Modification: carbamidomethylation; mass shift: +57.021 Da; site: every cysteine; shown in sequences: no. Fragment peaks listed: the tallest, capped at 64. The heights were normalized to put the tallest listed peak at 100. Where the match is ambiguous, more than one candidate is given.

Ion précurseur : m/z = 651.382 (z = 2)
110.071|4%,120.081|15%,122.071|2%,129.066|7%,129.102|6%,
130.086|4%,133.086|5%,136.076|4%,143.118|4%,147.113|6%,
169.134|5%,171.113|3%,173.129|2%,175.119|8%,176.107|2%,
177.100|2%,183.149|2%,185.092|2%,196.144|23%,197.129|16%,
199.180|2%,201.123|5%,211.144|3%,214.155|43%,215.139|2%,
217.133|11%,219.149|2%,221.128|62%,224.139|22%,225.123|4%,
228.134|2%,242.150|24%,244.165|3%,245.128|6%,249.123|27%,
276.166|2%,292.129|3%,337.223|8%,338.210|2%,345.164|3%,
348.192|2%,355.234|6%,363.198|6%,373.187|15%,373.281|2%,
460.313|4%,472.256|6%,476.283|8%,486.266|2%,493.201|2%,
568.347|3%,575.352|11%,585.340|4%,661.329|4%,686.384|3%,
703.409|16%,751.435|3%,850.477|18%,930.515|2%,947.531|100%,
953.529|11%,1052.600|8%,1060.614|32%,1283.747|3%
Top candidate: QILPFQVLSTR (0.99)
Modifications: none | Calculated mass: 1300.7503 Da | Backbone bonds with an ion: 9 of 10 | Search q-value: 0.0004 | Observed mass: 1300.749 Da | Residues the ladder does not order: Q1-I2
Ion assignments: 947.531 [y_8], 214.155 [a_2], 1060.614 [y_9], 242.150 [b_2], 224.139 [b_2-H2O], 850.477 [y_7], 703.409 [y_6], 120.081 [immonium F], 373.187 [internal PFQ], 217.133 [internal PF-CO], 575.352 [y_5], 175.119 [y_1], 476.283 [y_4], 337.223 [b_3-H2O], 245.128 [internal PF], 355.234 [b_3], 472.256 [internal PFQV], 363.198 [y_3], 201.123 [internal LS], 585.340 [internal PFQVL], 225.123 [b_2-NH3], 686.384 [y_6-NH3], 211.144 [internal LP], 173.129 [internal LS-CO], 183.149 [internal LP-CO], 228.134 [internal QV], 338.210 [b_3-NH3], 276.166 [y_2]

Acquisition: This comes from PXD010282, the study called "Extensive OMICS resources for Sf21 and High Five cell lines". Organisms in this study: Spodoptera frugiperda and Trichoplusia ni. Recorded for this sample: strain: Sf21; material: cells; extract: tryptic peptides, high pH reversed-phase prefractionated; method: MaxQuant Andromeda peak list, HCD FTMS. Enzyme: trypsin. Processing: isotope clusters collapsed and converted to charge 1; other peaks left as measured.